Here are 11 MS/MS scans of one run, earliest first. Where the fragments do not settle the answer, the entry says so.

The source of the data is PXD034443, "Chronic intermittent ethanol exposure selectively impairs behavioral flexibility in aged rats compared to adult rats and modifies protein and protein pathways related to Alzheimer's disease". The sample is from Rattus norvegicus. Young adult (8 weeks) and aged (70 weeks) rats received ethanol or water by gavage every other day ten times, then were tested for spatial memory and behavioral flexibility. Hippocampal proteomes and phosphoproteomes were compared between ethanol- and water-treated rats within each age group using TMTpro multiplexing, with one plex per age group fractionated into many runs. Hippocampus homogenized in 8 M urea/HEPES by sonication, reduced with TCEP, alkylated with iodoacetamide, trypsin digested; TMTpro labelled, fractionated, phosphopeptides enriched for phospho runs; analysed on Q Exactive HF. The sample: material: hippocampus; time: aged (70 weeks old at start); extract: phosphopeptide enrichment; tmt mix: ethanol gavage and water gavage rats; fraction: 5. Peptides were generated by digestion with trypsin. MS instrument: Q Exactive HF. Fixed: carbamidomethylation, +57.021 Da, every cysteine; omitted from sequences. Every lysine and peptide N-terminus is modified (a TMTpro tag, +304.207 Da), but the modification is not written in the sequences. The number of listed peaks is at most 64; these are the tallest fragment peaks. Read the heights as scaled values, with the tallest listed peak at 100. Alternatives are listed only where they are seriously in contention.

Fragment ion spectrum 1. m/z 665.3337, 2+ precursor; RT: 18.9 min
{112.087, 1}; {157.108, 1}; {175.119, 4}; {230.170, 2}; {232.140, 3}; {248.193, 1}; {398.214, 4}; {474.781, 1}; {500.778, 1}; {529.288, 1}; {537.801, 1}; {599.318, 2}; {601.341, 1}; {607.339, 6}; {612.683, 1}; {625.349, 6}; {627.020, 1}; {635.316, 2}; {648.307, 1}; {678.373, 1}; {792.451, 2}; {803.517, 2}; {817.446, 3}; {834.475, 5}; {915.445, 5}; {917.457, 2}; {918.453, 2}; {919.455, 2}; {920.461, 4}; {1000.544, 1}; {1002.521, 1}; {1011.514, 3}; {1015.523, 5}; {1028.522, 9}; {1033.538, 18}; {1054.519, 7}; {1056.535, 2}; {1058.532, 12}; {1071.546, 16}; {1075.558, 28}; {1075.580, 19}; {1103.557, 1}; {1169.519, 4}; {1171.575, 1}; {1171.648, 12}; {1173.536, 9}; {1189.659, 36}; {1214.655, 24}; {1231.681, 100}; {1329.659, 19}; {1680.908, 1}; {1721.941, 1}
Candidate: GSSAARPS(+79.97)GR
Reliability: fairly high, 90%
Competing matches: none in contention
Fragment annotation:
- y1, 175.12
- y2, 232.14
- b4, 607.34
- b5, 678.37
- b6, 834.48
- y1-H2O, 157.11
- y4-H3PO4, 398.21
- y6-H3PO4, 625.35
- b6-NH3, 817.45
- b8-H3PO4, 1000.54
- b8-H3PO4++, 500.78
- b9-H3PO4++, 529.29
- precursor, 1329.66
- immonium R-NH3, 112.09

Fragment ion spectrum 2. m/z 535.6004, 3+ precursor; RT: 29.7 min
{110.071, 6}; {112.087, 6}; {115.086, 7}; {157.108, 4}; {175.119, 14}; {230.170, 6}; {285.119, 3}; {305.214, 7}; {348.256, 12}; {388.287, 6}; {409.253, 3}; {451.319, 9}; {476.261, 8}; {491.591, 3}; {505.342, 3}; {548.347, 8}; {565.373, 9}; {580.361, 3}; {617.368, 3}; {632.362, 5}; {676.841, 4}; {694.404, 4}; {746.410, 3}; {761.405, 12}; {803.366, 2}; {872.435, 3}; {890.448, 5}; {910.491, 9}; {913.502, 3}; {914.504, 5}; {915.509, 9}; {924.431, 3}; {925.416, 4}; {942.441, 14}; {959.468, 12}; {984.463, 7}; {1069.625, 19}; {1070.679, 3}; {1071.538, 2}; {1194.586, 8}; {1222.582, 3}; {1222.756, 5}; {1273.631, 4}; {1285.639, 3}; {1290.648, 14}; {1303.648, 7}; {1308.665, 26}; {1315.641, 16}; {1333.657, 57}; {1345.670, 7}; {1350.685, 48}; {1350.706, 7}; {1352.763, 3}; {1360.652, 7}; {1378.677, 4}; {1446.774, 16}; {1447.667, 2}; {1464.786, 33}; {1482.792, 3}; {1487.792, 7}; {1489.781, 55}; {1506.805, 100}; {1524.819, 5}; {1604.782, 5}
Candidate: SRS(+79.97)EERGPFR
Reliability: fairly high, 90%
Competing matches: none in contention
Fragment annotation:
- y1, 175.12
- y4, 476.26
- y5, 632.36
- y6, 761.41
- y7, 890.45
- b2, 548.35
- y1-H2O, 157.11
- y7-H2O, 872.44
- y8-H3PO4, 959.47
- b3-H3PO4, 617.37
- b4-H3PO4, 746.41
- precursor, 1604.78
- immonium R-NH3, 112.09
- whole tag, 305.21

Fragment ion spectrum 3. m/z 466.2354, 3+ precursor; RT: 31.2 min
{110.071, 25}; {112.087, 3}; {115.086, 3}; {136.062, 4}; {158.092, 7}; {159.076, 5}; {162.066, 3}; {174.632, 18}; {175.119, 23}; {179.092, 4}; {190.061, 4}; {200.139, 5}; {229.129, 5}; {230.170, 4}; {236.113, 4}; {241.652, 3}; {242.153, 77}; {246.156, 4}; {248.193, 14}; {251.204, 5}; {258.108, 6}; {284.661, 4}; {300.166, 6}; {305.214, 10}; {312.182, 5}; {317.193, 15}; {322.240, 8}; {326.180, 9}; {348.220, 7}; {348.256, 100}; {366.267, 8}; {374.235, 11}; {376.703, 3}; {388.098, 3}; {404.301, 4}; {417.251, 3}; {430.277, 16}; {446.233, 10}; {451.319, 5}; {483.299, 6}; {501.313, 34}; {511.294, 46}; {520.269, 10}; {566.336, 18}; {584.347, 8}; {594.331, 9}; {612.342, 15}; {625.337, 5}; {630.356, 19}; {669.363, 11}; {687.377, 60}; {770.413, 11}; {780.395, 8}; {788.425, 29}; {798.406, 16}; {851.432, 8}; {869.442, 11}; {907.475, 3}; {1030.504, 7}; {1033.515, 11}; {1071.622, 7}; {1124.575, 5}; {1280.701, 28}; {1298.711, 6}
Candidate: S(+79.97)HTGEAIAAR
Reliability: high, 99%
Competing matches: none in contention
Fragment annotation:
- y1, 175.12
- y2, 246.16
- y3, 317.19
- y4, 430.28
- y5, 501.31
- y6, 630.36
- y7, 687.38
- y8, 788.43
- y1-NH3, 158.09
- y2-NH3, 229.13
- y3-NH3, 300.17
- y8-H2O, 770.41
- y9-H2O, 907.48
- b2-H3PO4, 511.29
- b3-H3PO4, 612.34
- b4-H3PO4, 669.36
- b5-H3PO4, 798.41
- b6-H3PO4, 869.44
- internal TG, 159.08
- internal GEA, 258.11
- immonium H, 110.07
- immonium R-NH3, 112.09
- whole tag, 305.21

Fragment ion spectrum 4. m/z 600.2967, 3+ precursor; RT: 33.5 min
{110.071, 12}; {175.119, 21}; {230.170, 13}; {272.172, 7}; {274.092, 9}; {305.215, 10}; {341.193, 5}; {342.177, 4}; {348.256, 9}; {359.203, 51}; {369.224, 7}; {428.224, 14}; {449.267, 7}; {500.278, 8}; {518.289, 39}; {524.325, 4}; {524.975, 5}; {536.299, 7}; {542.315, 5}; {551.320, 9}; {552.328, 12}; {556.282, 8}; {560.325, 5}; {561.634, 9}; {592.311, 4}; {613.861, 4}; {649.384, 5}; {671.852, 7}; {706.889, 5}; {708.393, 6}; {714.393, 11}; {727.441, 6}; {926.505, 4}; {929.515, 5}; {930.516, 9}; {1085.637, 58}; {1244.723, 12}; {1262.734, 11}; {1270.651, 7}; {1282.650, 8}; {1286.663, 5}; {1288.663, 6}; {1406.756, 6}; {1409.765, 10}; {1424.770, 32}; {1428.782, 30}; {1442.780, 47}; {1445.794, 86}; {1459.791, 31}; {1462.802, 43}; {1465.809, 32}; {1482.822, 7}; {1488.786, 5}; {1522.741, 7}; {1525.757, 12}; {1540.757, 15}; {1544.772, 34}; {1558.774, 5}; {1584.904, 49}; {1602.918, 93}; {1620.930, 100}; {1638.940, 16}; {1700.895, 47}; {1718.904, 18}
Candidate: GSS(+79.97)PKQS(+79.97)PSR
Reliability: high, 98%
Competing matches: none in contention
Fragment annotation:
- y1, 175.12
- y3, 359.20
- y7++, 592.31
- b2, 449.27
- y3-H2O, 341.19
- y3-NH3, 342.18
- y4-H3PO4, 428.22
- y5-H3PO4, 556.28
- y7-H3PO4, 1085.64
- b3-H3PO4, 518.29
- b5-H3PO4++, 524.33
- b7-H3PO4++, 671.85
- whole tag, 305.22

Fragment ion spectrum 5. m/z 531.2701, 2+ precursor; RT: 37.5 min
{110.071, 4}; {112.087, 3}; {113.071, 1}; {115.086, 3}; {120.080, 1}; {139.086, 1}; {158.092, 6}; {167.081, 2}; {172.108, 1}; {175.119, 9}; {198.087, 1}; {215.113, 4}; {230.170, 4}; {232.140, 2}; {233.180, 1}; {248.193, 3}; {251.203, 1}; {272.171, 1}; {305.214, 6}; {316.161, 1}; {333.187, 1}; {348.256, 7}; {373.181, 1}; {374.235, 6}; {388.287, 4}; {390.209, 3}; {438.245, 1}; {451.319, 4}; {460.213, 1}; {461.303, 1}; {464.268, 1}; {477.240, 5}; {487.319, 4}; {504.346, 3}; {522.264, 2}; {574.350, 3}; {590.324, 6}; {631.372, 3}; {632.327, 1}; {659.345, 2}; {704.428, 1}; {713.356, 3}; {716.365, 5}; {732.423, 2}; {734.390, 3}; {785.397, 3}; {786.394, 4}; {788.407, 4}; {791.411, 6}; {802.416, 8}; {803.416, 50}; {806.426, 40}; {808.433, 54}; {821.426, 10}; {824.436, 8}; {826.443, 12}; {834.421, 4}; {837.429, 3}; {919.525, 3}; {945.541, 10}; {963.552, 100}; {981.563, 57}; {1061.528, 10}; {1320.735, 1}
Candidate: S(+79.97)LSGTGR
Reliability: fairly high, 90%
Competing matches: none in contention
Fragment annotation:
- y1, 175.12
- y2, 232.14
- y3, 333.19
- y4, 390.21
- y5, 477.24
- y6, 590.32
- y1-NH3, 158.09
- y2-NH3, 215.11
- y3-NH3, 316.16
- y4-NH3, 373.18
- y5-NH3, 460.21
- b2-H3PO4, 487.32
- b3-H3PO4, 574.35
- b4-H3PO4, 631.37
- b5-H3PO4, 732.42
- precursor-H2O++, 522.26
- precursor, 1061.53
- immonium R-NH3, 112.09
- whole tag, 305.21

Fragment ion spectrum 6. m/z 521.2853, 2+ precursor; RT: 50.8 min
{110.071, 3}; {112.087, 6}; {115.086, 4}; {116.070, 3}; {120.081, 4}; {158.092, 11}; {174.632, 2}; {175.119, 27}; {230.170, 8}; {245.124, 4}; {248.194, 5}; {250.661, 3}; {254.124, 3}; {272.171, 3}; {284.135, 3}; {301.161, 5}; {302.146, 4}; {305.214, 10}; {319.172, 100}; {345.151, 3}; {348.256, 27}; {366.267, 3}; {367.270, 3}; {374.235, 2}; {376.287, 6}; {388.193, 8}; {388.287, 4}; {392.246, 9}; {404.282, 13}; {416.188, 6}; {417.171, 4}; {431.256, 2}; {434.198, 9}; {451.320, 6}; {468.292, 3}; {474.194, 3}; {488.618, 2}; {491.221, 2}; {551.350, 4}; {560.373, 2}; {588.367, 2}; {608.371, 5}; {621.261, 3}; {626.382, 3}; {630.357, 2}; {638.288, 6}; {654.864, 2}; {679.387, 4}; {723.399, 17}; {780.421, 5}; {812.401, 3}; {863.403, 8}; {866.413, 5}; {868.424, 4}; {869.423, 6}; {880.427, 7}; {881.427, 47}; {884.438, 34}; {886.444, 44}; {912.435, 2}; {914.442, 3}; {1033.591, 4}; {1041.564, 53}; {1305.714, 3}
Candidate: VFGDGSR
Reliability: high, 99%
Competing matches: none in contention
Fragment annotation:
- y1, 175.12
- y3, 319.17
- y4, 434.20
- y5, 491.22
- y6, 638.29
- b1, 404.28
- b2, 551.35
- b3, 608.37
- b4, 723.40
- b5, 780.42
- y1-NH3, 158.09
- y2-NH3, 245.12
- y3-H2O, 301.16
- y3-NH3, 302.15
- y4-H2O, 416.19
- y4-NH3, 417.17
- y5-NH3, 474.19
- y6-NH3, 621.26
- a1, 376.29
- precursor, 1041.56
- immonium R-NH3, 112.09
- immonium F, 120.08
- whole tag, 305.21

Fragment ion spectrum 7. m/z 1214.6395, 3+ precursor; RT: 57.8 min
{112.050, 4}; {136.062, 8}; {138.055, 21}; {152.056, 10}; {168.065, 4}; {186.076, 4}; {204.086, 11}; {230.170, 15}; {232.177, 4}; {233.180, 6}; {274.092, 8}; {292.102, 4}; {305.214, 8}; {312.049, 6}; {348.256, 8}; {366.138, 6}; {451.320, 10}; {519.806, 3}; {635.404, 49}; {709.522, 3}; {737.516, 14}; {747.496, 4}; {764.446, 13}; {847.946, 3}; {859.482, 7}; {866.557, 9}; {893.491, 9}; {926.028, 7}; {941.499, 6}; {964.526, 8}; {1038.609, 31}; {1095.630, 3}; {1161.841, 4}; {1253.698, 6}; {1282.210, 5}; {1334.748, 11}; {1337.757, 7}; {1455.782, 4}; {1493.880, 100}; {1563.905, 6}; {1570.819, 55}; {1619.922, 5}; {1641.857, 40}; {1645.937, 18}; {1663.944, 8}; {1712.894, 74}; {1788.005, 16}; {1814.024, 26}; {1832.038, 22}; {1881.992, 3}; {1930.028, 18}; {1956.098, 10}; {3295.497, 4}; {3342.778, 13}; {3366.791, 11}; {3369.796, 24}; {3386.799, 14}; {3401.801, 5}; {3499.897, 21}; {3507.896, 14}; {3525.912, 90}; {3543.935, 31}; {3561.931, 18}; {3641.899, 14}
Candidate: KEGDGSATTDAAPATS(+79.97)PKAEEPSK
Reliability: fairly high, 95%
Competing matches: none in contention
Fragment annotation:
- y1, 451.32
- y3, 635.40
- y4, 764.45
- y5, 893.49
- y6, 964.53
- y8, 1493.88
- y12, 1930.03
- b1, 737.52
- b2, 866.56
- b4, 1038.61
- b4++, 519.81
- b5, 1095.63
- b7, 1253.70
- b9, 1455.78
- b10, 1570.82
- b11, 1641.86
- b12, 1712.89
- y10-H3PO4, 1663.94
- y12-H3PO4, 1832.04
- b12-H2O++, 847.95
- a1, 709.52
- precursor, 3641.90
- internal PKAEE, 859.48
- whole tag, 305.21

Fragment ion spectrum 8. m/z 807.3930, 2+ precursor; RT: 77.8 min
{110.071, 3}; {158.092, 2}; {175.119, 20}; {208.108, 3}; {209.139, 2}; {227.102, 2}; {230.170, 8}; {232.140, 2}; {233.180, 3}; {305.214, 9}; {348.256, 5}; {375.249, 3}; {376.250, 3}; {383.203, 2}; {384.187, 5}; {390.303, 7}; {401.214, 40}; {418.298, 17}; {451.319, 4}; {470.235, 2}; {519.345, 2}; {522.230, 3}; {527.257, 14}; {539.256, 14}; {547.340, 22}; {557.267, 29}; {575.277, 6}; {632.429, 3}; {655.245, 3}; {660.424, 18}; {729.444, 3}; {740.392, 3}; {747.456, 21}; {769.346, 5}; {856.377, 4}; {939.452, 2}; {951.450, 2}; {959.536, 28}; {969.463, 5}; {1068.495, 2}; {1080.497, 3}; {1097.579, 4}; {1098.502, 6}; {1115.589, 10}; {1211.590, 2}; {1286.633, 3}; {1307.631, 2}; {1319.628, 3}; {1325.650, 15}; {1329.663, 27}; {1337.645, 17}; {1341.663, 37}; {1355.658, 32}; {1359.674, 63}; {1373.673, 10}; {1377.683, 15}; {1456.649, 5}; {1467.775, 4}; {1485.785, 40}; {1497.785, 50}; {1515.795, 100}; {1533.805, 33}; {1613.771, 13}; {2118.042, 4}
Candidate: LEISPDSS(+79.97)PER
Reliability: fairly high, 95%
Competing matches: none in contention
Fragment annotation:
- y1, 175.12
- y3, 401.21
- y5, 655.25
- b1, 418.30
- b2, 547.34
- b3, 660.42
- b4, 747.46
- b6, 959.54
- y1-NH3, 158.09
- y3-H2O, 383.20
- y3-NH3, 384.19
- y4-H3PO4, 470.24
- y5-H3PO4, 557.27
- y7-H3PO4, 769.35
- y8-H3PO4, 856.38
- y9-H3PO4, 969.46
- y10-H3PO4, 1098.50
- b4-H2O, 729.44
- b8-H3PO4, 1115.59
- a1, 390.30
- a2, 519.35
- a3, 632.43
- precursor, 1613.77
- whole tag, 305.21

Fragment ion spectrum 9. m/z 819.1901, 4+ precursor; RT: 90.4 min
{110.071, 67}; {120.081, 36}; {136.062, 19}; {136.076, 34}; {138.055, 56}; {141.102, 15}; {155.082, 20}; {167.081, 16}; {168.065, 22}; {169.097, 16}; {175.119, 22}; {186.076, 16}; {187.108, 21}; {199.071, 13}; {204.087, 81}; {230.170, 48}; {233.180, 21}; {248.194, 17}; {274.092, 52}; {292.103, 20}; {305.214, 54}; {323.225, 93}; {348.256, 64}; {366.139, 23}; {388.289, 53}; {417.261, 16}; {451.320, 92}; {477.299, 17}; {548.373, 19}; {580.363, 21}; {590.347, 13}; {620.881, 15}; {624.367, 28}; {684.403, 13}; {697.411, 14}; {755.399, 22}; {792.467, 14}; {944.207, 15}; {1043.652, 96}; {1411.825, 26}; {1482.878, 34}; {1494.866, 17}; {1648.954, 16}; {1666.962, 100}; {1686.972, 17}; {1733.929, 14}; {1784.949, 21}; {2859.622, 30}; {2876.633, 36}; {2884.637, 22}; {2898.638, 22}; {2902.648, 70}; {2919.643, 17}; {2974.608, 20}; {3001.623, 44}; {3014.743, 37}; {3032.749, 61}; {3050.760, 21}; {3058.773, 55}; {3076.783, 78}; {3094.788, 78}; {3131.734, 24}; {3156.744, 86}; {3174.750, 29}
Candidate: TAFPSKLETT(+79.97)PTTS(+79.97)PLPERK
Reliability: medium, 65%
Competing matches: TAFPSKLETT(+79.97)PTT(+79.97)SPLPERK (very low, 10%); TAFPSKLETT(+79.97)PT(+79.97)TSPLPERK (very low, 10%)
Fragment annotation, assuming the first:
- y1, 451.32
- y4++, 417.26
- y6, 1043.65
- y10++, 755.40
- b2, 477.30
- b3, 624.37
- b6++, 620.88
- b8, 1482.88
- b9++, 792.47
- y10-H3PO4, 1411.83
- b10-H3PO4, 1666.96
- immonium F, 120.08
- whole tag, 305.21

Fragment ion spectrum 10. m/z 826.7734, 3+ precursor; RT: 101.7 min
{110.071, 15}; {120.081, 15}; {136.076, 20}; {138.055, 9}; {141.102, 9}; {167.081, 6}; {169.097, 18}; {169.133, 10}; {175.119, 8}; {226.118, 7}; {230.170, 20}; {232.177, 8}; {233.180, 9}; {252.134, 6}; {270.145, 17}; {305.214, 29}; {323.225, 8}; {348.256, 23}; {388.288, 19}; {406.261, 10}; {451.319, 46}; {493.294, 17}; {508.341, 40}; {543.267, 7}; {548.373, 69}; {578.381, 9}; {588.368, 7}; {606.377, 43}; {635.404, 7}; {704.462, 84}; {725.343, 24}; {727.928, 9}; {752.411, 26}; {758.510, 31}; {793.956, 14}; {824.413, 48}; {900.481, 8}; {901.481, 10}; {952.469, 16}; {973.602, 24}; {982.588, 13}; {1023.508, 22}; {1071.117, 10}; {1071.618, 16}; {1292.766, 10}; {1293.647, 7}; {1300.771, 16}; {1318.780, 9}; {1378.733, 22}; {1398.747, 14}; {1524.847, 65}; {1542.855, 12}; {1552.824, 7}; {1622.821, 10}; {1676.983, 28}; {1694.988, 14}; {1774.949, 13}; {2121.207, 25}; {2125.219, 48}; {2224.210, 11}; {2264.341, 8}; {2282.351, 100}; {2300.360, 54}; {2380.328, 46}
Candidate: TSLPPIS(+79.97)PGRYS(+79.97)PIPK
Reliability: high, 98%
Competing matches: none in contention
Fragment annotation:
- y1, 451.32
- y2, 548.37
- y4, 758.51
- y9, 1398.75
- b1, 406.26
- b2, 493.29
- b3, 606.38
- y9-H3PO4, 1300.77
- y13-H3PO4, 1774.95
- b3-H2O, 588.37
- b7-H3PO4, 982.59
- b10-H3PO4, 1292.77
- b12-H3PO4, 1622.82
- a3, 578.38
- immonium Y, 136.08
- whole tag, 305.21

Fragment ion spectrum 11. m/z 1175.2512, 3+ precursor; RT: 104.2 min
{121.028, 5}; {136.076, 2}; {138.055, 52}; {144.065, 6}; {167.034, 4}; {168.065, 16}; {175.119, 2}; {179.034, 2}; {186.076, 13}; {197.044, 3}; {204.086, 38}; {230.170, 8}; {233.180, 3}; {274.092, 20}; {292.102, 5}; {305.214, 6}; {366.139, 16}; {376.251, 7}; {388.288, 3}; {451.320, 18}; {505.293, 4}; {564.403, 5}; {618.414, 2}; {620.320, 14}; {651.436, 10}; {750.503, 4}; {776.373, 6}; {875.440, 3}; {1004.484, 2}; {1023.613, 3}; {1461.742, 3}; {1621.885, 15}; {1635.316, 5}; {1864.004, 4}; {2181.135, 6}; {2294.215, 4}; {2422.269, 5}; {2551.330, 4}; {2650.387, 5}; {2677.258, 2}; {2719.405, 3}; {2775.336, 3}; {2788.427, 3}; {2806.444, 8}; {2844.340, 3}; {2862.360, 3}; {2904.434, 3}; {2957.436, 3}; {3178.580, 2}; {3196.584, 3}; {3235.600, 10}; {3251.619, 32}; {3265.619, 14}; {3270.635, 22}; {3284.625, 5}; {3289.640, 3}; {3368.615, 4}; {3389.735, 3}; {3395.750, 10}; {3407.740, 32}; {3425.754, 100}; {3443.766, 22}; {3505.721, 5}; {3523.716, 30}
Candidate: AEDSS(+79.97)VEQLSTEIEPSREESWVSIK
Reliability: medium, 65%
Competing matches: AEDS(+79.97)SVEQLSTEIEPSREESWVSIK (very low, 35%)
Fragment annotation, assuming the first:
- y1, 451.32
- y2, 564.40
- y3, 651.44
- y4, 750.50
- y6, 1023.61
- y11, 1621.89
- y13, 1864.00
- y16, 2181.14
- y17, 2294.22
- y18, 2422.27
- y19, 2551.33
- y20, 2650.39
- y22, 2904.43
- b1, 376.25
- b2, 505.29
- b3, 620.32
- y21-H3PO4, 2719.41
- y22-H3PO4, 2806.44
- b5-H3PO4, 776.37
- b6-H3PO4, 875.44
- b7-H3PO4, 1004.48
- b22-H3PO4, 2775.34
- b23-H3PO4, 2862.36
- precursor, 3523.72
- whole tag, 305.21